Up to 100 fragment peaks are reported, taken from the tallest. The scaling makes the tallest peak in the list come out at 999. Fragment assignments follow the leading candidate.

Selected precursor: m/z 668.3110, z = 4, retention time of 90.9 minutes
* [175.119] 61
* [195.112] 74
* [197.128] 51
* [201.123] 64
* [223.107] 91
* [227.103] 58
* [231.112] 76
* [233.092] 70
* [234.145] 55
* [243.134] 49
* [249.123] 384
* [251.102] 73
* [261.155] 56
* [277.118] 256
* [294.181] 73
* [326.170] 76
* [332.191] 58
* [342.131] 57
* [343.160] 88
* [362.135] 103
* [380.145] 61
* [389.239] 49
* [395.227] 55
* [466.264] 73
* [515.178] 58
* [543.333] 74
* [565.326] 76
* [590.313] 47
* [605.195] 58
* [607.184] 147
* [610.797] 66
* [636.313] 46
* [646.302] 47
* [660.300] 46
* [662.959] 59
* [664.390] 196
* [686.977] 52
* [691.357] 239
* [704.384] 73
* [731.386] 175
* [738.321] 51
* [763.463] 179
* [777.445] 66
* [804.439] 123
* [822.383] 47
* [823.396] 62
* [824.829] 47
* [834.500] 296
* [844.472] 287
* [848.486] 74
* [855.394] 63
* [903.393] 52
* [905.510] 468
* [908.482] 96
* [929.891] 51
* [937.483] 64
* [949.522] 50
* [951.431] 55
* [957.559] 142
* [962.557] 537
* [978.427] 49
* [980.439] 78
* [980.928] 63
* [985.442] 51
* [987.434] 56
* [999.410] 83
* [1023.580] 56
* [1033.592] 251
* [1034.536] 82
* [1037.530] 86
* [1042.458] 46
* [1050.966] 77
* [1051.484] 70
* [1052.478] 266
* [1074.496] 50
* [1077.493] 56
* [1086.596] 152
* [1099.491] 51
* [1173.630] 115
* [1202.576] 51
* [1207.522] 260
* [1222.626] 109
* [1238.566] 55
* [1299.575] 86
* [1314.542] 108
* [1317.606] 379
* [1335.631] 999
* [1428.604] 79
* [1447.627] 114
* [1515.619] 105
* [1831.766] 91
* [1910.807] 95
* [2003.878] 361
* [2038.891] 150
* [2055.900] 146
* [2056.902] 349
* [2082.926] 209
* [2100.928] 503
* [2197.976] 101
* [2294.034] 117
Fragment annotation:
ion	m/z
a2	249.123
y2	261.155
b2	277.118
y3	332.191
y7	704.384
b12²⁺	738.321
y18-NH3²⁺	1042.458
y18²⁺	1050.966
y19²⁺	1099.491
b10	1207.522
y17	2003.878
y18-H2O	2082.926
y18	2100.928
y19	2197.976
Putative peptide: EFVPPPPIEYMHVDNYGTTIANK with a calcium ion in place of two protons (+37.947 Da) (unlocalised)
Confidence: less likely
Could also be: none found

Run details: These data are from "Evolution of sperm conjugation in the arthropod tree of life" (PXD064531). Conditions of this sample: organism: Cuerna striata; material: spermatostyles (pooled from several males); extract: SDS-PAGE gel slice, in-gel tryptic digest; fraction: gel slice 3. The digesting enzyme was trypsin. Acquisition instrument: Orbitrap Fusion Lumos.